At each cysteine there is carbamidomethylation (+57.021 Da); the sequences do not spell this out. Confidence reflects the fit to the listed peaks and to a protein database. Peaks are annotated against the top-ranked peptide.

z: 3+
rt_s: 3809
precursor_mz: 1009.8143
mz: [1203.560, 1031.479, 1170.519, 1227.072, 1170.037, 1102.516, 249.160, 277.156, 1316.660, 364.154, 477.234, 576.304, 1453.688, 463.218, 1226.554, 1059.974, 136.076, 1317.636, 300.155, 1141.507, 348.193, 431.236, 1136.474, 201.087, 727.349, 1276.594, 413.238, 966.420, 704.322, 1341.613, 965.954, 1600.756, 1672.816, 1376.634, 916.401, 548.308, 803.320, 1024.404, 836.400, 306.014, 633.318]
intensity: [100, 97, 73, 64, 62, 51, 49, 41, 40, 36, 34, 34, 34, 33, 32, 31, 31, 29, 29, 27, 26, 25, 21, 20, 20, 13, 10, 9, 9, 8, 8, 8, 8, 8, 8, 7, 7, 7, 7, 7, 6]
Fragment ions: 136.08 = imm(Y) | 201.09 = int. AE | 249.16 = a2 | 277.16 = b2 | 300.16 = int. AEV | 348.19 = b3 | 413.24 = int. AEVI | 431.24 = y4 | 463.22 = int. YAEV | 477.23 = b4 | 548.31 = a5 | 576.30 = b5 | 704.32 = y7 | 727.35 = y14(2+) | 836.40 = y16(2+) | 916.40 = y9-H2O | 965.95 = y19(2+) | 1031.48 = y10 | 1059.97 = y21(2+) | 1102.52 = y11 | 1141.51 = y22(2+) | 1170.04 = y23(2+) | 1203.56 = y12 | 1226.55 = y24(2+) | 1316.66 = y13 | 1453.69 = y14 | 1600.76 = y15
Candidates, best first: {"IYAEVIGYGMSGDAFHITAPTESGEGAQR": "99%"}
Modified residues: none
Formula: C132H199N35O45S
Explained intensity: 75%
Taxon: Brucella abortus
Stretches of unproven order: I1-Y2, G9-M10, S11-D13, P20-E22, S23-E25, G26-R29

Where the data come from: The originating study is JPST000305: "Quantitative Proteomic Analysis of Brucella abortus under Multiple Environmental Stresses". The sample derives from Brucella abortus. Sample details: strain: 104-M; material: cells. Proteins were cut into peptides with trypsin. What were the spectra measured on? Q Exactive.